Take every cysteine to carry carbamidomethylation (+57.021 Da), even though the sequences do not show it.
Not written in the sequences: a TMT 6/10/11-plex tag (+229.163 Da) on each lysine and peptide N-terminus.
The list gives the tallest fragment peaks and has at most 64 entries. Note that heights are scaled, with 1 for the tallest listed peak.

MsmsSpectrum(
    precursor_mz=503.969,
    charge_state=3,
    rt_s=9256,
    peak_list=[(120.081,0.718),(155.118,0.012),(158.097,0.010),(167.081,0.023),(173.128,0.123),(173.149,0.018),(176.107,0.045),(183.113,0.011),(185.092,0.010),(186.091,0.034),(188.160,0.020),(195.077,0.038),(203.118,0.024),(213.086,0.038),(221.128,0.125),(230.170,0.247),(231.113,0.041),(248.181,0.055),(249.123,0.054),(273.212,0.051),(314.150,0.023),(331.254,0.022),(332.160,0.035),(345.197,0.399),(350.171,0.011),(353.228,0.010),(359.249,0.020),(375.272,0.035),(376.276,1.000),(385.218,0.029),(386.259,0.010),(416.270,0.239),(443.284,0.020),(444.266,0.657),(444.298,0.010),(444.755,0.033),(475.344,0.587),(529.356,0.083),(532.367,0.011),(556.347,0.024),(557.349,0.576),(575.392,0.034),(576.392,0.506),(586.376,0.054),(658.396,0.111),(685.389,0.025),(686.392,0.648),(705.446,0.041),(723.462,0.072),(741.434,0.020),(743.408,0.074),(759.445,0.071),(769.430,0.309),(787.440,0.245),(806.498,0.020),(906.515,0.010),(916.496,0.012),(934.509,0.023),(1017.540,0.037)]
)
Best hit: DVLETFTVK (confident)
Modified residues: only the fixed ones | Chemical formula: C64[13C]8H118N12[15N]2O20 | Calculated monoisotopic mass: 1508.8856 Da | Intensity explained: 88% | Cleavages seen: 8 of 8 | Protein: CD9 antigen (CD9, P21926) | Residues: 171-179 | Species: Homo sapiens | Neutral mass: 1508.885 Da | Order taken from the database: none
Labelled peaks:
120.081 imm F
221.128 int(TF-CO)
230.170 tag ion
231.113 int(TF-H2O)
249.123 int(TF)
332.160 int(TFT-H2O)
345.197 b1
350.171 int(TFT)
353.228 y4-H2O++
359.249 y1-NH3
376.276 y1
416.270 a2
444.266 b2
475.344 y2
529.356 a3
557.349 b3
576.392 y3
658.396 a4
686.392 b4
705.446 y4-H2O
723.462 y4
759.445 a5
769.430 b5-H2O
787.440 b5
806.498 y5-H2O
906.515 a6
916.496 b6-H2O
934.509 b6
1017.540 b7-H2O

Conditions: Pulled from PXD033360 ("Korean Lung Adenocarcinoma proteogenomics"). The sample was prepared from Homo sapiens. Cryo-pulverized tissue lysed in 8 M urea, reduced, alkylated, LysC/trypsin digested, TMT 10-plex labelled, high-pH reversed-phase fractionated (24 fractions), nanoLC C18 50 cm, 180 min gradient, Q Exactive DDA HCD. The sample: material: lung tissue; clinical group: never-smoker lung adenocarcinoma without EGFR or ALK alteration; extract: tryptic peptides, high-pH reversed-phase fraction, global proteome; fraction: 6. Protein digestion was performed with trypsin. For these measurements the instrument was Q Exactive and fragmentation was done by HCD.